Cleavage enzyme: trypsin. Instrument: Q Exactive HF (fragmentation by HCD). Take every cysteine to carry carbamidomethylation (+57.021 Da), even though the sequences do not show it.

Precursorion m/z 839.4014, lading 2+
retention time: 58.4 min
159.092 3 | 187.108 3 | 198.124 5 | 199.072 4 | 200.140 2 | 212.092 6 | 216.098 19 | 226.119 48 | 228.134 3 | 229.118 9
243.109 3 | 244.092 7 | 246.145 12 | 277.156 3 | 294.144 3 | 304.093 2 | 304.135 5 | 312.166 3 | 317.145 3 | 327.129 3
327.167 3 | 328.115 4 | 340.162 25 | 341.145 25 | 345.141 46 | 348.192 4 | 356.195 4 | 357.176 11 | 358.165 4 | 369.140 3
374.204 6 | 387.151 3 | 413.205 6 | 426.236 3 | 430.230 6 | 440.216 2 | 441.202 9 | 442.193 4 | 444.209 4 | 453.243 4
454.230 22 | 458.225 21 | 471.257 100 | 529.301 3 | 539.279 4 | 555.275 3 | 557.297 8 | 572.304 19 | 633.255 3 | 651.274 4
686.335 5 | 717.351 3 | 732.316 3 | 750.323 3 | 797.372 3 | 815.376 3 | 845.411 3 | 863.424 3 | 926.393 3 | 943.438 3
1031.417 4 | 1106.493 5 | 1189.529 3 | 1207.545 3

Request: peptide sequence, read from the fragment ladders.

The precursor at m/z 839.4014, charge 2+, has a neutral mass of 1676.788 Da.

y series | from C-terminus | start H2O + H+ (19.018):
y2 246.145: +227.127 = a gap that may be A + R, or L/I + N, or Q + V (this step gives no order)
y3 374.204: +128.059 = Q
y4 471.257: +97.053 = P
y5 572.304: +101.047 = T
y7 863.424: +291.120 = a gap that may be Q + Y (this step gives no order)
MH+ minus the last y ion: 814.37 = an unresolved gap

Here is the b series, read from the N-terminus and starting from a proton (1.007):
b2 216.098: +215.091 = a gap that may be N + T, or Q + S (this step gives no order)
b3 345.141: +129.043 = E
b4 458.225: +113.084 = L/I
b5 557.297: +99.072 = V
b6 686.335: +129.038 = E
b7 815.376: +129.041 = E
b8 943.438: +128.062 = Q
b9 1106.493: +163.055 = Y
b10 1207.545: +101.052 = T

Reading, N- to C-terminus: <215.091>ELVEEQYTPQ<227.127> (unresolved stretches are given as masses). Each L may be isoleucine.

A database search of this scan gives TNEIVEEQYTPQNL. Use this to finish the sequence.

The gap of 215.091 is TN, calculated 215.091.
The gap of 227.127 is NL, calculated 227.127.
Whole peptide: calculated 1676.789 Da, measured 1676.788.

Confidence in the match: very strong
Peaks accounted for: 246.145 y2, 374.204 y3, 471.257 y4, 572.304 y5, 863.424 y7, 216.098 b2, 345.141 b3, 458.225 b4, 557.297 b5, 686.335 b6, 815.376 b7, 943.438 b8, 1106.493 b9, 1207.545 b10, 228.134 y2-H2O, 229.118 y2-NH3, 356.195 y3-H2O, 357.176 y3-NH3, 453.243 y4-H2O, 454.230 y4-NH3, 555.275 y5-NH3, 717.351 y6-H2O, 845.411 y7-H2O, 199.072 b2-NH3, 327.129 b3-H2O, 328.115 b3-NH3, 440.216 b4-H2O, 441.202 b4-NH3, 539.279 b5-H2O, 797.372 b7-H2O, 1189.529 b10-H2O, 317.145 a3, 430.230 a4, 529.301 a5, 198.124 int. PQ-CO, 226.119 int. PQ, 243.109 int. QN, 244.092 int. NE, 327.167 int. TPQ, 340.162 int. PQN, 369.140 int. EEQ-H2O, 387.151 int. EEQ